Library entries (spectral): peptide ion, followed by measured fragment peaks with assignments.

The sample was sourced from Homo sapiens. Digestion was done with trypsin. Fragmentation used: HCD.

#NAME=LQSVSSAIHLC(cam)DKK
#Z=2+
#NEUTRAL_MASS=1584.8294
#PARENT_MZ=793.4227
{129.102, 56} y1-H2O
{131.118, 40}
{147.112, 27} y1
{175.119, 39}
{209.873, 19}
{209.898, 18}
{225.123, 26} b2-NH3
{242.150, 100} b2
{275.208, 42} y2
{311.171, 34} b3-H2O
{329.182, 48} b3
{410.237, 22} b4-H2O
{550.263, 25} y4
{629.331, 17} y11^2
{663.346, 25} y5
{672.853, 46} y12^2
{678.356, 33}
{720.359, 17} b13^2
{728.365, 26} y13-NH3^2
{736.873, 24} y13^2
{761.366, 23}
{762.035, 13}
{771.382, 10}
{775.381, 27}
{775.893, 24}
{776.388, 44}
{784.410, 49} parent-H2O^2
{785.394, 37}
{800.402, 49} y6
{872.419, 49}
{913.510, 31} y7
{984.504, 22}
{1000.479, 28}
{1040.542, 17}
{1071.548, 21} y9
{1113.569, 18}
{1158.596, 80} y10
{1257.656, 19} y11
{1311.631, 24} b12
{1344.700, 87} y12
Certainty: 99%